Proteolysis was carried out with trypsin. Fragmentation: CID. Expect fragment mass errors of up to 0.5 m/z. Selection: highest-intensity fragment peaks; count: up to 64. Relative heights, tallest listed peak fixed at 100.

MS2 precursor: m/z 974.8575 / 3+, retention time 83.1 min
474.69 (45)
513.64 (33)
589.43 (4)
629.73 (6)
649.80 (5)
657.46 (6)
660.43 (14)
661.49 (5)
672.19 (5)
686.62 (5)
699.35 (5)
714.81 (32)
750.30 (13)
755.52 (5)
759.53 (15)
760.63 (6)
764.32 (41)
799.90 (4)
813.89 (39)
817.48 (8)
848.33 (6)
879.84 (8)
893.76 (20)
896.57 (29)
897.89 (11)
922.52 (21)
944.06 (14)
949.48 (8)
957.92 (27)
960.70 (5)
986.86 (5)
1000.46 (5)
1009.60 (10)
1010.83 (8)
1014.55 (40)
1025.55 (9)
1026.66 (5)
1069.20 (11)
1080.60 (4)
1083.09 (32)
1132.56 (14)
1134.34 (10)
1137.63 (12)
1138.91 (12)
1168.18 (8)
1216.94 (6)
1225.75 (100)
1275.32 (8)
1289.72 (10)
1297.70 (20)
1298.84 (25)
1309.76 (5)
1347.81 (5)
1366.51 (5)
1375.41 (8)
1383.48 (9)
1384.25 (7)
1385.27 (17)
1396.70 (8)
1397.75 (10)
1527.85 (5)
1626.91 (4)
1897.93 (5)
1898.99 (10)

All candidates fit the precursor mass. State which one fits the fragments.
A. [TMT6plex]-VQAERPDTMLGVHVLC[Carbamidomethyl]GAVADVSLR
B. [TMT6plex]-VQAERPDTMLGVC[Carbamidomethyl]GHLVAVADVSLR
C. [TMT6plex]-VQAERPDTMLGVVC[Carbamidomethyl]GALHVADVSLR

The answer is C, [TMT6plex]-VQAERPDTMLGVVC[Carbamidomethyl]GALHVADVSLR. Looking at matched b and y ions, we get 17 for A, 17 for B and 24 for C.

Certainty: near certain, 99%
What each peak is: 513.64 -> b7^2, 589.43 -> y5, 657.46 -> b4, 660.43 -> y6, 661.49 -> y6 M+1, 714.81 -> b11^2, 759.53 -> y7, 760.63 -> y7 M+1, 764.32 -> b12^2, 813.89 -> b13^2, 893.76 -> b14^2, 896.57 -> y8, 949.48 -> y18^2, 957.92 -> b16^2, 1009.60 -> y9, 1025.55 -> b7, 1026.66 -> b7 M+1, 1080.60 -> y10, 1132.56 -> b19^2, 1137.63 -> y11, 1297.70 -> y12 or y24^2, 1396.70 -> y13, 1897.93 -> y18